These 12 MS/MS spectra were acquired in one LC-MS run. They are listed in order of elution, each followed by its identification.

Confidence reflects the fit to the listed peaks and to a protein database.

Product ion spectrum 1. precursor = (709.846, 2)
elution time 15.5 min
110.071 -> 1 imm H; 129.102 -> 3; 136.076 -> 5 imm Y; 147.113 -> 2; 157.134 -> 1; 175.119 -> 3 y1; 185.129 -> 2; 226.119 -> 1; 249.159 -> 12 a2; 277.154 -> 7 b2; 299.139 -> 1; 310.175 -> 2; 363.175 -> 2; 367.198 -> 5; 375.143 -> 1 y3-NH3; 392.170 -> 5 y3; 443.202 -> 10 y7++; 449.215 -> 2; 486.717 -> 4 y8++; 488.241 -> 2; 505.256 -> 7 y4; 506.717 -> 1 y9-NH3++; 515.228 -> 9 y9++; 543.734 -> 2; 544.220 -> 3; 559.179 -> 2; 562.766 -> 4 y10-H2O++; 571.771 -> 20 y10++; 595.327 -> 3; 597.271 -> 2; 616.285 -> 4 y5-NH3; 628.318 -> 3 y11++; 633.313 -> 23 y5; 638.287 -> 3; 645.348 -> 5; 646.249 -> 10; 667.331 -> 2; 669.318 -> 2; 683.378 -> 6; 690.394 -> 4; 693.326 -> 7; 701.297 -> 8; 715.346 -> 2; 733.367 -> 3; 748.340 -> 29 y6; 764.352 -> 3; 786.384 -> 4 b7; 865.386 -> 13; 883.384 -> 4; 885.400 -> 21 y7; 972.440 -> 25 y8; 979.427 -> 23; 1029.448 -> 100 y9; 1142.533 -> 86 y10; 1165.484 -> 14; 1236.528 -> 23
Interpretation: YLLGSHDQIGC[Carbamidomethyl]R
Reliability: firm, 99%
Runners-up: none in contention
Cleavages seen: 10 of 11

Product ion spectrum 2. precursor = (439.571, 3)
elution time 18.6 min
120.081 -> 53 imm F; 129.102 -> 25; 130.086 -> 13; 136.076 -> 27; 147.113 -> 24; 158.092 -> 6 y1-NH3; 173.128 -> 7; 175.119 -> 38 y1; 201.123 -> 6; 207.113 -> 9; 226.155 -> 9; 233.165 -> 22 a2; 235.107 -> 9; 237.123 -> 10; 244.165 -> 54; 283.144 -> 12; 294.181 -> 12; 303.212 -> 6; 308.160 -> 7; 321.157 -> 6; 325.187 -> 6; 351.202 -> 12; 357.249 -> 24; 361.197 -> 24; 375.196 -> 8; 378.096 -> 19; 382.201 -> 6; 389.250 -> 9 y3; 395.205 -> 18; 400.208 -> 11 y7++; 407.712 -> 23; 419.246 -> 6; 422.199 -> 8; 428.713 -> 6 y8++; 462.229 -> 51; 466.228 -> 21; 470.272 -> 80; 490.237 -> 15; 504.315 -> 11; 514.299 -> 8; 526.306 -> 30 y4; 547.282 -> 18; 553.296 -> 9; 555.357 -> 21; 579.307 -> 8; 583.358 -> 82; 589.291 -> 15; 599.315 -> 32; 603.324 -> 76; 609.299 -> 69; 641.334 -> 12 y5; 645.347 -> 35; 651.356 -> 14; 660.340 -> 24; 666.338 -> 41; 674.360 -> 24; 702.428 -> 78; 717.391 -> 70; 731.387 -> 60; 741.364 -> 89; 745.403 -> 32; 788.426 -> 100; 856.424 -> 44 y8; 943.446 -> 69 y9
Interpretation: FLISGSADHTIR
Reliability: firm, 99%
Runners-up: none in contention
Cleavages seen: 7 of 11

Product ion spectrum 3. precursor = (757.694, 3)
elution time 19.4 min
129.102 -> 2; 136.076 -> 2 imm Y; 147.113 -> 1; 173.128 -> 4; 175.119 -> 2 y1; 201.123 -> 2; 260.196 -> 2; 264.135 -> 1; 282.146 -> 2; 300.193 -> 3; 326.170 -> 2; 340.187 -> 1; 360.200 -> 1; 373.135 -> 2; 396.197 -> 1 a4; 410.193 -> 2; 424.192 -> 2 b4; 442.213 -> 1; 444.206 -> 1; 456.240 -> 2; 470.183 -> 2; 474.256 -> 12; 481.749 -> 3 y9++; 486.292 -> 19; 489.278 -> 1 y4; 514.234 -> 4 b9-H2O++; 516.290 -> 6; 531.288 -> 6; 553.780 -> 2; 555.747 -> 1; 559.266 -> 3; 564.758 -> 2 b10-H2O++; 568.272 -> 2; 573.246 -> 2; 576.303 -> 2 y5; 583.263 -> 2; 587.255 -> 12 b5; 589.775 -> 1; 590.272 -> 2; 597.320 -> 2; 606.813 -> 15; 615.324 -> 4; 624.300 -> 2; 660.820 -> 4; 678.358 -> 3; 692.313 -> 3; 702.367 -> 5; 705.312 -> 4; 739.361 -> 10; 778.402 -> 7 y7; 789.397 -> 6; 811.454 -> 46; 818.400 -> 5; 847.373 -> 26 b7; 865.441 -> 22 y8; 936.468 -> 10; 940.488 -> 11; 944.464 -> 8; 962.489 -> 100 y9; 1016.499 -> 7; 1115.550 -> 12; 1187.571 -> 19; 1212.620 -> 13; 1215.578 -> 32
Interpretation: TQGHYPYPTTYPSTTSLNSR
Reliability: good, 90%
Runners-up: none in contention
Cleavages seen: 9 of 19

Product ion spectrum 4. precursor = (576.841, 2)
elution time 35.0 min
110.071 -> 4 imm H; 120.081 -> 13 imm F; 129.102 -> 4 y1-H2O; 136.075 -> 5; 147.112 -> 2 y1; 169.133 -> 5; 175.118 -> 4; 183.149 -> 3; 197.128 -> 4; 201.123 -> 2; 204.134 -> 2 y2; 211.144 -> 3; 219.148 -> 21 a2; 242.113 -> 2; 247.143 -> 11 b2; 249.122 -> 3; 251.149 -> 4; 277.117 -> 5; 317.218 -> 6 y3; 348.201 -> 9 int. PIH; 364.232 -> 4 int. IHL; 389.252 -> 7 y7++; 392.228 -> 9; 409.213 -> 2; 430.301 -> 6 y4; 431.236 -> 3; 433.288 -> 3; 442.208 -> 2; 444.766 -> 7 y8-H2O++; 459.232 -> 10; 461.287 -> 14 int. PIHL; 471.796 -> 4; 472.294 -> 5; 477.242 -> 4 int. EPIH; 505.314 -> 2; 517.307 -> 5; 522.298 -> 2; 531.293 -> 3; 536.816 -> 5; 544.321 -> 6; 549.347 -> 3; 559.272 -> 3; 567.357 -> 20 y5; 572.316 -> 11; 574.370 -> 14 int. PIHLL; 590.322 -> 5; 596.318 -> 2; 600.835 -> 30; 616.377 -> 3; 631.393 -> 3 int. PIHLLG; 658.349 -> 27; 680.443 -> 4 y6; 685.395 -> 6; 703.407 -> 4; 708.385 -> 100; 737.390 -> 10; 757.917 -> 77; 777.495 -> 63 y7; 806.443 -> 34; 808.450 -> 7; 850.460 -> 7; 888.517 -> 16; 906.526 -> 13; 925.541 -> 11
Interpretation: VFEPIHLLGK
Reliability: firm, 99%
Runners-up: none in contention
Cleavages seen: 8 of 9

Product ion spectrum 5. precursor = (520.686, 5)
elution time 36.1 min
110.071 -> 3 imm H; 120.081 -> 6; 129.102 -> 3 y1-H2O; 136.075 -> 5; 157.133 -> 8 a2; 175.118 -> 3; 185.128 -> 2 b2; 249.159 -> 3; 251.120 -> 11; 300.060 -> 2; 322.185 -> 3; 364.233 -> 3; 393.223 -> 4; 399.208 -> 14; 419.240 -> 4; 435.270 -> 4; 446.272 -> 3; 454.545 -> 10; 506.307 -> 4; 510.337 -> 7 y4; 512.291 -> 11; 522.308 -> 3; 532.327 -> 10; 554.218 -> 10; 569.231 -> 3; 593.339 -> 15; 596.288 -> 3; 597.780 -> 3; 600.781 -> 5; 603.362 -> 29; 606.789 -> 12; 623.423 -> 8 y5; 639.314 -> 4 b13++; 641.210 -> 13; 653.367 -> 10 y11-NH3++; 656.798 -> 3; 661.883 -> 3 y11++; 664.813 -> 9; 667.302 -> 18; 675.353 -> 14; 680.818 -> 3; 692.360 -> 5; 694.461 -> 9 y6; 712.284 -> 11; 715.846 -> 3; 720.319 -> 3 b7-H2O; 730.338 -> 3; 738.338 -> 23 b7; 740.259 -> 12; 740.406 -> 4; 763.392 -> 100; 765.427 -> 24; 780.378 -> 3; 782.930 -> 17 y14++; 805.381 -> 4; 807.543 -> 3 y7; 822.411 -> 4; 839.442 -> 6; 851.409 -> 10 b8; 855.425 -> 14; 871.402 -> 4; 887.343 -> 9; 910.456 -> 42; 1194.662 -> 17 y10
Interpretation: ALAETHDIALGNAKEEELALHLIK
Reliability: good, 90%
Runners-up: none in contention
Cleavages seen: 10 of 23

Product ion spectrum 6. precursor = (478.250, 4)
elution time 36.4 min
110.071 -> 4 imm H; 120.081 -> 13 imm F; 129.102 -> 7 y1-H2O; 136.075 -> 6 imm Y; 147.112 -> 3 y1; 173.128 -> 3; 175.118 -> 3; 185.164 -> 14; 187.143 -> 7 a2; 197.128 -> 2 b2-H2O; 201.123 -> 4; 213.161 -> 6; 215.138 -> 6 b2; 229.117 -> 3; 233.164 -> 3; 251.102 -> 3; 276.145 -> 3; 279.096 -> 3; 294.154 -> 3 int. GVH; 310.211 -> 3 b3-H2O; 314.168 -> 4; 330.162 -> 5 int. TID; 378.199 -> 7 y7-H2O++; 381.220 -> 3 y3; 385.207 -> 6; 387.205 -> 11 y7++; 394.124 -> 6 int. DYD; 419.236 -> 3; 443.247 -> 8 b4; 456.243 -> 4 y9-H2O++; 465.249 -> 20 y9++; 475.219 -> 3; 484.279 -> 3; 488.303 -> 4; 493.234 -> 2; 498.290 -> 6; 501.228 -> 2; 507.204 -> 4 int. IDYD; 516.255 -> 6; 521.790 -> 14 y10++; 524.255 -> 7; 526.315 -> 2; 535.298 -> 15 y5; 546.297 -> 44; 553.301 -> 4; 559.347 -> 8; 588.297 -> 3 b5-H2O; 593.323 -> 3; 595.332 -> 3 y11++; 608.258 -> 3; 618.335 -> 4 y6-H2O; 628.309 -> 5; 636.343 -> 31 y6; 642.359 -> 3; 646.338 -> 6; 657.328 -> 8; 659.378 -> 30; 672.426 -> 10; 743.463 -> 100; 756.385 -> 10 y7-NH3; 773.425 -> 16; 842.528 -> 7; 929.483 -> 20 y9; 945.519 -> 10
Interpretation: ITIDYDFLGVHTGPPHK
Reliability: firm, 99%
Runners-up: none in contention
Cleavages seen: 10 of 16

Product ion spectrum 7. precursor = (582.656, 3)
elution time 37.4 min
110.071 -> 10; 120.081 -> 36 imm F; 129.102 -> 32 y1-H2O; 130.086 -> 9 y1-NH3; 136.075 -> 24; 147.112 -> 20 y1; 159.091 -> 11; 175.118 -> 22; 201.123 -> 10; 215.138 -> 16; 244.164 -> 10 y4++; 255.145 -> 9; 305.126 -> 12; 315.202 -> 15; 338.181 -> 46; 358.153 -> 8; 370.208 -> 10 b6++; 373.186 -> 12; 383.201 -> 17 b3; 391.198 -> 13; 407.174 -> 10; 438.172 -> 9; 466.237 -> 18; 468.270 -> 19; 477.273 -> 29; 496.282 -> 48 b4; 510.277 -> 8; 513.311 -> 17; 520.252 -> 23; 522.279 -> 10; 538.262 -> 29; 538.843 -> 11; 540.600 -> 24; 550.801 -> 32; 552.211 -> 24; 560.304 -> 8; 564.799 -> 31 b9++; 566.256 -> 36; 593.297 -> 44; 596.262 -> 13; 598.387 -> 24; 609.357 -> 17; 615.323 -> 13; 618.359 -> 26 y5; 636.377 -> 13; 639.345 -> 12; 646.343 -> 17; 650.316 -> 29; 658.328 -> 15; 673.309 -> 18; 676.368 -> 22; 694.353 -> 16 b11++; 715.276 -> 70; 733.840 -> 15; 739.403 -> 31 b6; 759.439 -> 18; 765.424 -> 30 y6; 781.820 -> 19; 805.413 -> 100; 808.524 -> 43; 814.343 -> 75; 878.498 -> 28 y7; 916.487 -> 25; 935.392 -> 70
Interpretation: RPELKDELFMQLVK
Reliability: firm, 99%
Runners-up: none in contention
Cleavages seen: 9 of 13

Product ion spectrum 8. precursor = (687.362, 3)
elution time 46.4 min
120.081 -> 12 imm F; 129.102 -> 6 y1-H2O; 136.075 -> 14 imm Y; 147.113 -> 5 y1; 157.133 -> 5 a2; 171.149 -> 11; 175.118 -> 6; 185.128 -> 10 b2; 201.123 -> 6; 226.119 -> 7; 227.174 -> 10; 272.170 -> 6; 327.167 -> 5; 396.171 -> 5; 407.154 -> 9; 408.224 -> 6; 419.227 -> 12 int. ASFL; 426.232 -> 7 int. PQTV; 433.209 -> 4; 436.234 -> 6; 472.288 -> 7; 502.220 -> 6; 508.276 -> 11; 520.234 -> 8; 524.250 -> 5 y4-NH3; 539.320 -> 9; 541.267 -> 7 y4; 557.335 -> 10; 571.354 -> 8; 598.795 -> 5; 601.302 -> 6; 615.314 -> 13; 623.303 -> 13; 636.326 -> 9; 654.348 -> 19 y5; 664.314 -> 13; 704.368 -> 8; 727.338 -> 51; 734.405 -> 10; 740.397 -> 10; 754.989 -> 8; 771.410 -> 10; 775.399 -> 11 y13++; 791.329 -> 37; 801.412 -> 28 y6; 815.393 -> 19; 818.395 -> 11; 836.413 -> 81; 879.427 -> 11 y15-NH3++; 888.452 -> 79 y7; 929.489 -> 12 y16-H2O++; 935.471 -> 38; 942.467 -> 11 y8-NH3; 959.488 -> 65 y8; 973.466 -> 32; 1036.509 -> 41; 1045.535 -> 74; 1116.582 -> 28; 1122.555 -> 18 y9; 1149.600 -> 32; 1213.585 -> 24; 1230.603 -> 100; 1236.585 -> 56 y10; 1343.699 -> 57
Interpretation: IATPQTVLNYASFLQEHK
Reliability: firm, 99%
Runners-up: none in contention
Cleavages seen: 10 of 17

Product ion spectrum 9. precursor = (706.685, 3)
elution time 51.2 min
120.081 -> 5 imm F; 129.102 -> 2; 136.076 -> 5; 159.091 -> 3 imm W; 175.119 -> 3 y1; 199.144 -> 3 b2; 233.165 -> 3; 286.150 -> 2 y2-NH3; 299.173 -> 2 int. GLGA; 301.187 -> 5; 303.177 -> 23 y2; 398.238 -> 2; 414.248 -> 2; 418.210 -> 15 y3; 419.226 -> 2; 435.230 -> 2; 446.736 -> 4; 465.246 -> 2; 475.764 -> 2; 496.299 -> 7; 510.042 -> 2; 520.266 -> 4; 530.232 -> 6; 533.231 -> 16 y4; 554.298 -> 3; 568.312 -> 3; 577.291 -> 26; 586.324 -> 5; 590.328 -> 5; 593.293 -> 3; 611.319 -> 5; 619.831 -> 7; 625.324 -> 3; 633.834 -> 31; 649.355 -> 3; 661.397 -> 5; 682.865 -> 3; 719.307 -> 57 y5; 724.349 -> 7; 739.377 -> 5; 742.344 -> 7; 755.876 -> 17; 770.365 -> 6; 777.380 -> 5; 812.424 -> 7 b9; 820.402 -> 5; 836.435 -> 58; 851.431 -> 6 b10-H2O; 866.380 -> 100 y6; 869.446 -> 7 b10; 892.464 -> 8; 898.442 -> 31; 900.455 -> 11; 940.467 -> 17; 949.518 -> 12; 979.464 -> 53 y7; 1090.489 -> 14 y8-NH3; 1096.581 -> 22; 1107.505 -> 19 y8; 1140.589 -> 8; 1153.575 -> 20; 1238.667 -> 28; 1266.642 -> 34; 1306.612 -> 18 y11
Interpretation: VVMGPGTGLGAAQLFWDDQR
Reliability: firm, 99%
Runners-up: none in contention
Cleavages seen: 11 of 19
Probably co-isolated: VLREEQHFNLPM[Oxidation]LGDYAVGQLFLPQDAHLR [z=5] - 496.30 [y4], 836.44 [y7], 892.46 [b7], 949.52 [y8], 1096.58 [y9], 1153.58 [b9]

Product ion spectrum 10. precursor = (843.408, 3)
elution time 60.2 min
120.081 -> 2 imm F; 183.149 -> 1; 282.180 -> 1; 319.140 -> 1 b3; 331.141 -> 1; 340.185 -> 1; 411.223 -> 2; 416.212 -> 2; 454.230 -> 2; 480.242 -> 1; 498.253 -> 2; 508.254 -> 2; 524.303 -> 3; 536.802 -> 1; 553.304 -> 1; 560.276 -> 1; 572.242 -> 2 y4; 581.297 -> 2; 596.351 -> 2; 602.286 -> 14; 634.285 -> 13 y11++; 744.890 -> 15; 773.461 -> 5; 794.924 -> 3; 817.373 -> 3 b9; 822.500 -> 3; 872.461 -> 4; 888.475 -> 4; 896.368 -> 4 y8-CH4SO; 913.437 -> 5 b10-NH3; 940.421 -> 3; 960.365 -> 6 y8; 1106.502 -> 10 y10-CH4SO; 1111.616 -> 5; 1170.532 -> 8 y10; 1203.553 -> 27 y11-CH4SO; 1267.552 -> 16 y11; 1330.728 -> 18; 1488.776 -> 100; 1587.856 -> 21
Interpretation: NFGIGGDGVIFALPPIGDTDYSM[Oxidation]R
Reliability: good, 90%
Runners-up: none in contention
Cleavages seen: 6 of 23

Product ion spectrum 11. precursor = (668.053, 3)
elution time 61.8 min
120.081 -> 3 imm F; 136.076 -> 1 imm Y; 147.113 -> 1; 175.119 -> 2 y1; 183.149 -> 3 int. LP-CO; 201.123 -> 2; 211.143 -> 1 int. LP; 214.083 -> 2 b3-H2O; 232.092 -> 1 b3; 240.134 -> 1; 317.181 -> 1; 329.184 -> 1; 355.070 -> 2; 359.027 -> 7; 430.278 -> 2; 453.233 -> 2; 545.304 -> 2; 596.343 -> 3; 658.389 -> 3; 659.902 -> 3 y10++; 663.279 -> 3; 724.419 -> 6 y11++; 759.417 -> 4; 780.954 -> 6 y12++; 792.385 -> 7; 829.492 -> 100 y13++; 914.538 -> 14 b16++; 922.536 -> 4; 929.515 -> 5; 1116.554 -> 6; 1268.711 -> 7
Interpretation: SSGLPIEQLRPYLFLLR
Reliability: good, 90%
Runners-up: none in contention
Cleavages seen: 6 of 16

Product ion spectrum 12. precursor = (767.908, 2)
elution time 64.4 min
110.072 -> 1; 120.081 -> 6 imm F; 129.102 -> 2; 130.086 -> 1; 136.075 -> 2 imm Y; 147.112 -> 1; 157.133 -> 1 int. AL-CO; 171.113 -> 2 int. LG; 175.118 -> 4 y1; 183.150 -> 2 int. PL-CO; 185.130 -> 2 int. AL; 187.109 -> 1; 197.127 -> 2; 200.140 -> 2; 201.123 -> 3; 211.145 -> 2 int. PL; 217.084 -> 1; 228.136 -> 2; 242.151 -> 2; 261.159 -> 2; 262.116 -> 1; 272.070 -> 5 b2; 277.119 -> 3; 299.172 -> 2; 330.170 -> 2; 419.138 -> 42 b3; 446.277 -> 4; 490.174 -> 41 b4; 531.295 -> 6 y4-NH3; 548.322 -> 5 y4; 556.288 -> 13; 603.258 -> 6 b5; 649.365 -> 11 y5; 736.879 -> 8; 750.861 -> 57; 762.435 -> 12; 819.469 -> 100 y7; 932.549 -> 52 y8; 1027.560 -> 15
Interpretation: [Gln->pyro-Glu]-QC[Carbamidomethyl]FALLGITPLYR
Reliability: firm, 99%
Runners-up: none in contention
Cleavages seen: 8 of 12

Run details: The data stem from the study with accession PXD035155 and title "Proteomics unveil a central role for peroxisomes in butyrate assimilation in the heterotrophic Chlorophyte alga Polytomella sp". Species sampled: Polytomella sp. SAG 198.80. Conditions of this sample: strain: SAG 198.80; material: cells; medium: HBP medium with butyrate (1 gC/L); time: exponential growth phase. The protease here was trypsin. Instrument | Q Exactive HF.